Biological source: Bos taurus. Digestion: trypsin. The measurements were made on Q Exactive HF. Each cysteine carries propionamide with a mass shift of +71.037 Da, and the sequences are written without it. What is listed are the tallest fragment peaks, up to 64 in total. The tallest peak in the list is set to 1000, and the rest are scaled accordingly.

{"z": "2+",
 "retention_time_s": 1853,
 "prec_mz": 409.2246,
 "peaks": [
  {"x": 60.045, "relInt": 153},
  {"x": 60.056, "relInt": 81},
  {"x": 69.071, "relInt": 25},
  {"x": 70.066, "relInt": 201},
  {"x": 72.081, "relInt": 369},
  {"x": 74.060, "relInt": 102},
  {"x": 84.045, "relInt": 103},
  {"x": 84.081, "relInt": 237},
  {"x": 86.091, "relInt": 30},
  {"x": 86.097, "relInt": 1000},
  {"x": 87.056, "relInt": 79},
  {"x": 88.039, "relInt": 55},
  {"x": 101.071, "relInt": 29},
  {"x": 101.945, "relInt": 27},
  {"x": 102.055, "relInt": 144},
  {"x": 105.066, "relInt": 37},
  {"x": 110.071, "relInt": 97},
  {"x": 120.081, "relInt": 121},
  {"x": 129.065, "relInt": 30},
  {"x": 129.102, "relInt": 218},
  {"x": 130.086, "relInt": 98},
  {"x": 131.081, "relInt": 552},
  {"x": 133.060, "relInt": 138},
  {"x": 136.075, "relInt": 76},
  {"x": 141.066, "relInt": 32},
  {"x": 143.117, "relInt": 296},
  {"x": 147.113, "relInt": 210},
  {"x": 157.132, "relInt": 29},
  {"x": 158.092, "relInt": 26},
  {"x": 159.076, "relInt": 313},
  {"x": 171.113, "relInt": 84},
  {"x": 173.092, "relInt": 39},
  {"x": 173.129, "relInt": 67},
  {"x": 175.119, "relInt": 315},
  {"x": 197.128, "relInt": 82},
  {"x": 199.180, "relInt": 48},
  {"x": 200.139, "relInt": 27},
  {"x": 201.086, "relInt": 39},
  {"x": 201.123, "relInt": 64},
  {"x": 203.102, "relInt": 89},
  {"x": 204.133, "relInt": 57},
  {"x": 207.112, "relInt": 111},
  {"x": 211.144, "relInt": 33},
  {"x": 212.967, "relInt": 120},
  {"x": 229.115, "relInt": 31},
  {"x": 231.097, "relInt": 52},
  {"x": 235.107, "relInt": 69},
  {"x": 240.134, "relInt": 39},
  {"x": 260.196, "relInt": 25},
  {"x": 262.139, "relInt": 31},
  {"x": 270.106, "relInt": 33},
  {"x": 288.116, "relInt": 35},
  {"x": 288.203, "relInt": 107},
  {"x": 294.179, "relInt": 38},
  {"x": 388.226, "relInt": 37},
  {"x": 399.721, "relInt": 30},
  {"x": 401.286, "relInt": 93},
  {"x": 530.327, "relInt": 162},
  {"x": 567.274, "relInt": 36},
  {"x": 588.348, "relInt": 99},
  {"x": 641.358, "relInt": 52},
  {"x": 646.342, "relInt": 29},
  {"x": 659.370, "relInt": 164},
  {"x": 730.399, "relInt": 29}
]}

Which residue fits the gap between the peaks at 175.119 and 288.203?
The spacing comes out at 113.084. That corresponds to leucine or isoleucine (L/I), residue mass 113.084.

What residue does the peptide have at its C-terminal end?
Residue: arginine (R).

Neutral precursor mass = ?
(m/z − 1.00728) × 2 = 816.435 Da.

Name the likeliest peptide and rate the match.
SAEELLR (prob. 99%)

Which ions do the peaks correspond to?
175.119 y1; 288.203 y2; 401.286 y3; 530.327 y4; 659.370 y5; 730.399 y6; 159.076 b2; 288.116 b3; 158.092 y1-NH3; 641.358 y5-H2O; 141.066 b2-H2O; 270.106 b3-H2O; 60.045 a1; 131.081 a2; 173.092 int(AE-CO); 201.086 int(AE); 84.045 immonium E-H2O; 86.097 immonium L/I; 102.055 immonium E